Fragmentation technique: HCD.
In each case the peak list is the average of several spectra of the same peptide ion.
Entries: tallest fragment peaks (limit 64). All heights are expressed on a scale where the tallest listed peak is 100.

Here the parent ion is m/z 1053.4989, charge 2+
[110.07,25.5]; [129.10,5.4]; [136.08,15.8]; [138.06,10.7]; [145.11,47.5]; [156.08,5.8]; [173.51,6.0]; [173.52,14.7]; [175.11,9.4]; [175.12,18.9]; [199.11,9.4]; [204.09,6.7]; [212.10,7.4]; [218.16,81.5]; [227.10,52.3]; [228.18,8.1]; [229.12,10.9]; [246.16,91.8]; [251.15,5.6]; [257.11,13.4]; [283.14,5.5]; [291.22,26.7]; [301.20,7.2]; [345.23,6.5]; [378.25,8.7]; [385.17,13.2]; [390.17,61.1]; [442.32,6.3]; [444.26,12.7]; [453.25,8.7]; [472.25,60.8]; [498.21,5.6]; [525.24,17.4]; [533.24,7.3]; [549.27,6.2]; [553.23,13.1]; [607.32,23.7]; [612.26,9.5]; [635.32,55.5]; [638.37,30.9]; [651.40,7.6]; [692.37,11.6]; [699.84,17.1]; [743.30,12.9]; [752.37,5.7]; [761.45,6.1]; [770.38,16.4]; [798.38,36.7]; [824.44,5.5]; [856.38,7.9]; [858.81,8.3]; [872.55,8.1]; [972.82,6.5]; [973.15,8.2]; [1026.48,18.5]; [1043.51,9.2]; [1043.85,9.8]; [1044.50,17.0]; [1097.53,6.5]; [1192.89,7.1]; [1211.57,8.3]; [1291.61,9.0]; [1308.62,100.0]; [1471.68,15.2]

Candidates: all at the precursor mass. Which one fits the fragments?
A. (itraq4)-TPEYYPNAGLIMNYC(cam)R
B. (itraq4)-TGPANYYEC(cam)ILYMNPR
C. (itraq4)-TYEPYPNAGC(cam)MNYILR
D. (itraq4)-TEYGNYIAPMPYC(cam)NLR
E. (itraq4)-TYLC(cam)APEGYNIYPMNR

A: (itraq4)-TPEYYPNAGLIMNYC(cam)R.

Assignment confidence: 99%
Assigned peaks: 175.12 -> y1, 498.21 -> y3, 612.26 -> y4, 743.30 -> y5, 856.38 -> y6, 1026.48 -> y8, 1097.53 -> y9, 549.27 -> y9(2+), 1211.57 -> y10, 1308.62 -> y11, 1471.68 -> y12, 246.16 -> b1, 472.25 -> b3, 635.32 -> b4, 798.38 -> b5, 1291.61 -> y11-NH3, 218.16 -> a1, 444.26 -> a3, 607.32 -> a4, 770.38 -> a5, 1044.50 -> precursor-H2O(2+), 199.11 -> int PE-CO, 212.10 -> int PN, 227.10 -> int PE, 283.14 -> int PNA, 390.17 -> int PEY, 453.25 -> int PNAGL, 553.23 -> int PEYY, 136.08 -> immonium Y, 145.11 -> tag ion